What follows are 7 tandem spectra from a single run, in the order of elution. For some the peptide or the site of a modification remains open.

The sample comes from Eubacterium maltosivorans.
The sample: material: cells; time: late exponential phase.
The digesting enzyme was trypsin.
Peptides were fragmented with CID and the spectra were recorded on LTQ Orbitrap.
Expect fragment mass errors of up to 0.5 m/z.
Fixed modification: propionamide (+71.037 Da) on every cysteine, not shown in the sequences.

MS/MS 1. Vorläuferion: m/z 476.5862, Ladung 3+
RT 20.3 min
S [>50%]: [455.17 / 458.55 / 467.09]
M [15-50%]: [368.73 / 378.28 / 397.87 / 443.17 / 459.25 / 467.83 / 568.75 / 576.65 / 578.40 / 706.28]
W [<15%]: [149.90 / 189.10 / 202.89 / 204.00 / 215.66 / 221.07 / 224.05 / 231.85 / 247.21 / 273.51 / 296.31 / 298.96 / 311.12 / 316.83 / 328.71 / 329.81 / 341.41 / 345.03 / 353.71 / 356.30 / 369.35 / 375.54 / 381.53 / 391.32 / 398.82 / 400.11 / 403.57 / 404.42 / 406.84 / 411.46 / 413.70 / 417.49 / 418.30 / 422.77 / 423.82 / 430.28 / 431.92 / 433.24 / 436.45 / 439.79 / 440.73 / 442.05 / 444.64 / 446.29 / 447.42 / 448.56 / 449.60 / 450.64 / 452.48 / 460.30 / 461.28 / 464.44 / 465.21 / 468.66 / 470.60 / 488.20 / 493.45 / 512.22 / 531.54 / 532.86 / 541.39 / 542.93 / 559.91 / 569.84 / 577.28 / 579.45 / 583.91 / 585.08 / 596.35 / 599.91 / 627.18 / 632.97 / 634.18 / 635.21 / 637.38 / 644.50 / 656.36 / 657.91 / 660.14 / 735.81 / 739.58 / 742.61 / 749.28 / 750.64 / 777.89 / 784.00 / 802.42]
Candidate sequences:
#1 M[+15.9949]QELDHKAIGLR at M+1: 95%
Modifications: oxidation on M1 | Intensity explained: 29% | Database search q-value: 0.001 | Stretches of unproven order: M1-Q2, E3-L4, H6-K7, G10-R12
Fragment ions: 345.03 y3 | 397.87 y7^2 | 440.73 b7-18^2 | 449.60 b7^2 | 455.17 y8^2 | 458.55 y4 | 512.22 y9^2 or y5-17 | 576.65 y10^2

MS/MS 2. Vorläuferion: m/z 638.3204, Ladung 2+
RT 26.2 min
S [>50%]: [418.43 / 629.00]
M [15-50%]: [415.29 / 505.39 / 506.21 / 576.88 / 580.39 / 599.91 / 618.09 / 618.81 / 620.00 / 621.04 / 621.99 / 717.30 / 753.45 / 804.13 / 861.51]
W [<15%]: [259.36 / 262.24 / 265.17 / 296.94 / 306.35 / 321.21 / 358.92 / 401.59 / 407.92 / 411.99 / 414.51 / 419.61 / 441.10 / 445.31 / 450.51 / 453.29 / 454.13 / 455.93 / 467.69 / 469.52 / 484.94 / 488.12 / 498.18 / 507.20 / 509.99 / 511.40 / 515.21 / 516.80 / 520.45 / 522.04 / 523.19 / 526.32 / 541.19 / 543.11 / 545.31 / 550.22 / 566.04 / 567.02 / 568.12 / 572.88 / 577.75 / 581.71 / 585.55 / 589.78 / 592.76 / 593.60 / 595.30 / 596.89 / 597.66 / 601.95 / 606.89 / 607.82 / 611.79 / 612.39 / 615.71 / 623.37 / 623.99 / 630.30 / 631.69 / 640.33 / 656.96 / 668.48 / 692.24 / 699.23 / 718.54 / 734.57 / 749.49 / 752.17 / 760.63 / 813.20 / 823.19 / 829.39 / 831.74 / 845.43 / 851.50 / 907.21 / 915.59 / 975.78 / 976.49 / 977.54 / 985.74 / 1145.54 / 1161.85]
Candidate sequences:
#1 IGENGSVLSGGER at M+1: 50%
#2 IGEN[+0.9840]GSVLSGGER: 50%
The 1 Da shift has two readings: isotope or deamidation.
Protein match: ABC transporter ATP-binding protein (CPZ25_017520, A0A4P9CE98)
Fragment ions, assuming the first: 418.43 y4 | 419.61 y4 M+1 | 453.29 b5-18 | 505.39 y5 | 581.71 y12^2 | 618.81 y6 | 629.00 precursor-18^2 | 640.33 b7-17 | 717.30 y7 | 753.45 b8-17 | 861.51 y9 | 975.78 y10 | 1161.85 y12

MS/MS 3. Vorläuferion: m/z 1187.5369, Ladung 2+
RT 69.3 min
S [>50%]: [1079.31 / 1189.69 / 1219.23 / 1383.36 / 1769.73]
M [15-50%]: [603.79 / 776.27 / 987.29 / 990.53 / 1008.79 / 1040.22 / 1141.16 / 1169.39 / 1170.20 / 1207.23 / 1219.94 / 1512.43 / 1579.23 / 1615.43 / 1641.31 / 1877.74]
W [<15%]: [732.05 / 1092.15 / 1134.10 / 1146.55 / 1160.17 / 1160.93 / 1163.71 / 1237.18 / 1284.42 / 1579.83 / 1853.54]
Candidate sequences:
#1 TLAPISEEQDEAVEEQPTEEE at M+1: 85%
Modifications: none | Intensity explained: 27% | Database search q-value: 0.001 | Protein match: BMC domain-containing protein (CPZ25_010695, A0A4P9C8G4) | Stretches of unproven order: T1-I5, S6-E11, P17-E21
Fragment ions: 603.79 y5 | 732.05 y6 | 1160.17 y10 | 1284.42 b12 | 1383.36 b13 | 1512.43 b14 | 1641.31 b15 | 1769.73 b16 | 1877.74 y16

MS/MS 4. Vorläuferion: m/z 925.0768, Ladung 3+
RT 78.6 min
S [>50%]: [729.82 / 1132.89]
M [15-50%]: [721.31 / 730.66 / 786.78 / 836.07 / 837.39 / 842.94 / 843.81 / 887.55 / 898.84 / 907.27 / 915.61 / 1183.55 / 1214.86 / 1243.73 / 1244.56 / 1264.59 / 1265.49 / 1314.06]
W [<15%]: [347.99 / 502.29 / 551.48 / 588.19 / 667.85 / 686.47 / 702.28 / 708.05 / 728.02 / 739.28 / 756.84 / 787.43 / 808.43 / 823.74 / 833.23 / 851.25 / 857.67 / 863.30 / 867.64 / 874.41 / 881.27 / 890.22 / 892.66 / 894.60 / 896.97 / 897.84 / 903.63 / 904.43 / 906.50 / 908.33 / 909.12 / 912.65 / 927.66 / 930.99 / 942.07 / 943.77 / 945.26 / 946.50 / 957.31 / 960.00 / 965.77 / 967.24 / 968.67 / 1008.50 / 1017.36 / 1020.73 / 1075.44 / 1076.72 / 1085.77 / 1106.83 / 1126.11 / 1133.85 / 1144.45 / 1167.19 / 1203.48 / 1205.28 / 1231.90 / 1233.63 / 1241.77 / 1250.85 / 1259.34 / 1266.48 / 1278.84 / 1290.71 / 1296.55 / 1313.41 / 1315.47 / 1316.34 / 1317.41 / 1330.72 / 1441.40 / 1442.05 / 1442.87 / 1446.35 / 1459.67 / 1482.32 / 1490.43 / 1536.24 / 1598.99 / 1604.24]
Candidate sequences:
#1 LMTYDDDM[+15.9949]TVLPGHGENTDIAYER at M+1: 75%
#2 LMTYDDDM[+15.9949]TVLPGHGEN[+0.9840]TDIAYER: 15%
The 1 Da shift has two readings: isotope or deamidation.
Protein match: MBL fold metallo-hydrolase (CPZ25_019130, A0A4P9CCH1)
Fragment ions, assuming the first: 729.82 y13^2 | 739.28 b6 | 786.78 y14^2 | 836.07 y15^2 | 843.81 y22^3 | 960.00 y17^2 | 1008.50 y18-18^2 | 1017.36 y18^2 | 1075.44 y19^2 | 1132.89 y20^2 | 1144.45 b21-18^2 | 1183.55 b10-18 | 1264.59 y22^2 | 1296.55 b11-18

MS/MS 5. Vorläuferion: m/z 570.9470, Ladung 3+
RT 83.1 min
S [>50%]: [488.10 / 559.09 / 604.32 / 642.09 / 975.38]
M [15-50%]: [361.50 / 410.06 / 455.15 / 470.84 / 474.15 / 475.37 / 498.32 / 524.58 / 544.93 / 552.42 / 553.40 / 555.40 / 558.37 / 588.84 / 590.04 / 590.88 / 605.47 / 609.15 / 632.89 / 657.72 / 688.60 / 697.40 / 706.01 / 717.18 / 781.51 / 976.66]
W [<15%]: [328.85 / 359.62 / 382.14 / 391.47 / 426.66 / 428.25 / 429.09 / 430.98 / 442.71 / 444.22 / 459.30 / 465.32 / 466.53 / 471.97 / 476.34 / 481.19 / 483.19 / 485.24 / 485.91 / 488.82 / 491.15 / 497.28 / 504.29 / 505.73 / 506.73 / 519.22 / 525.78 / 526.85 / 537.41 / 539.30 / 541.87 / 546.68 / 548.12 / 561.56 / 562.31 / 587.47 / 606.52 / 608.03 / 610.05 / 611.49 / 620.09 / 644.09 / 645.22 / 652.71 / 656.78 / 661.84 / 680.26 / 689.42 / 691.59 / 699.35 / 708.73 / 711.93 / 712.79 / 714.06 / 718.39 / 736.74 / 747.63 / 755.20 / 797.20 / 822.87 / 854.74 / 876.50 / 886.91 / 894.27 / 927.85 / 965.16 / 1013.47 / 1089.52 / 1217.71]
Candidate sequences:
#1 EAVQEAHEVLENWR at M+1: 99%
Modifications: none | Intensity explained: 22% | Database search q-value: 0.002 | Protein match: Uncharacterized protein (CPZ25_008680, A0A4P9C9P0) | Stretches of unproven order: E1-V3, E5-A6, H7-V9, E11-R14
Fragment ions: 428.25 b4 | 497.28 b9^2 | 539.30 b5-18 | 541.87 y8^2 | 544.93 b10-18^2 | 604.32 y4 | 605.47 y4 M+1 | 642.09 y10^2 | 699.35 y5-18 | 706.01 y11^2 | 717.18 y5

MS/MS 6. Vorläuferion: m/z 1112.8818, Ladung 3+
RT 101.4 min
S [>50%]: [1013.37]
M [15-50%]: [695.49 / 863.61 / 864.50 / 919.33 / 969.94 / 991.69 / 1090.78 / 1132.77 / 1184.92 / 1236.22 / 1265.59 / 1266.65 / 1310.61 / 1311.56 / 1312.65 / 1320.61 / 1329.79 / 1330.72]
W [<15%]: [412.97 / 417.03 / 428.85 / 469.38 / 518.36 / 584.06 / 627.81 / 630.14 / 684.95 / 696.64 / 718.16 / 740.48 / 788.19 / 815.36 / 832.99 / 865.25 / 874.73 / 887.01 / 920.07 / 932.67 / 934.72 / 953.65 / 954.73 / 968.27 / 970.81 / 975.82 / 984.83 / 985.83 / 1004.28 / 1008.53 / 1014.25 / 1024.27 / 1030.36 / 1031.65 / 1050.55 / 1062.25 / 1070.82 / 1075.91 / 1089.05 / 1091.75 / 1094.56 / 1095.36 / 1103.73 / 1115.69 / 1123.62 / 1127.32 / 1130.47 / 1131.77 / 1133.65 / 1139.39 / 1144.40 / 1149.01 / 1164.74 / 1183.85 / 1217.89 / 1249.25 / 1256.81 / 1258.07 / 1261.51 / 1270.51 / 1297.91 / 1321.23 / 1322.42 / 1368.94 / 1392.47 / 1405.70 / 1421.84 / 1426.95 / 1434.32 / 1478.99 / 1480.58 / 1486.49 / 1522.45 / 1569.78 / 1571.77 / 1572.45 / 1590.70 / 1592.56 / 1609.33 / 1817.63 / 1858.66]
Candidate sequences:
#1 YAEEALKYNLDGLEPMEDYEEHPPKVVR at M+2: 99%
Modifications: none | Intensity explained: 33% | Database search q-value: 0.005 | Protein match: Ribosome hibernation promoting factor (raiA, A0A4P9CE77) | Stretches of unproven order: Y1-E3, A5-L6, Y8-N9, G12-E14, P15-Y19, P23-R28
Fragment ions: 417.03 y7^2 | 695.49 y6 | 696.64 y6 M+1 | 863.61 y14^2 | 1013.37 y17^2 | 1070.82 y18^2 | 1090.78 y9 | 1091.75 y9 M+1 | 1127.32 y19^2 | 1256.81 y21-18^2 | 1265.59 y21^2 | 1310.61 b11 | 1311.56 b22-18^2 | 1329.79 y22^2 | 1368.94 y11 or b23^2 | 1421.84 y24^2 | 1486.49 y25^2

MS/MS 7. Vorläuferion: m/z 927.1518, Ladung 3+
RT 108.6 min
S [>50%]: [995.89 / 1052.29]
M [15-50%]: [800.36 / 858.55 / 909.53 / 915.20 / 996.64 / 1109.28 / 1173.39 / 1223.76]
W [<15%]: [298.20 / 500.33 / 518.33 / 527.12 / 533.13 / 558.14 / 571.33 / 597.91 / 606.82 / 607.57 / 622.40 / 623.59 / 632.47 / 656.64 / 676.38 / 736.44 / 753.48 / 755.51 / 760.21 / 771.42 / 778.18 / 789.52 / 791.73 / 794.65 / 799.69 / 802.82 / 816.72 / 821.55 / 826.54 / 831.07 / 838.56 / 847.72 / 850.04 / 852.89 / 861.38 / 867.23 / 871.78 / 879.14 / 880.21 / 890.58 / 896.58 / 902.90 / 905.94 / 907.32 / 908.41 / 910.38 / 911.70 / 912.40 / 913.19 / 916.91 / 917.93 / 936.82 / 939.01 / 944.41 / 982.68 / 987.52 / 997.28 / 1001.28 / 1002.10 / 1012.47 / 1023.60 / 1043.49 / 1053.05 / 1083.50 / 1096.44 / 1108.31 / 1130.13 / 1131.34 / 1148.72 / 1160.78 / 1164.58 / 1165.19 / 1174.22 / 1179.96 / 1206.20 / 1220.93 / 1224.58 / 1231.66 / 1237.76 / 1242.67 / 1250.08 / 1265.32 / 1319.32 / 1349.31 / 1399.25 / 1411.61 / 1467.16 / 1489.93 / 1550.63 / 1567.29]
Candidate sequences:
#1 GSSTTELIFEDCIVPKENLLGKEGK at M+1: 99%
Modifications: only the fixed ones | Intensity explained: 42% | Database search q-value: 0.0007 | Protein match: Acyl-CoA dehydrogenase (CPZ25_015210, A0A4P9CAK9) | Stretches of unproven order: G1-S2, F9-D11, C12-I13, V14-K16, N18-L20, G21-K25
Fragment ions: 500.33 y5-18 | 518.33 y5 | 656.64 y12^2 | 676.38 b7 | 771.42 b8-18 | 789.52 b8 | 800.36 y14^2 | 850.04 y22^3 | 858.55 y8 | 879.14 y23^3 | 896.58 b16^2 | 987.52 y9 | 995.89 y17^2 | 1052.29 y18^2 | 1108.31 y19^2 | 1173.39 y20^2 | 1223.76 y21^2 or b22^2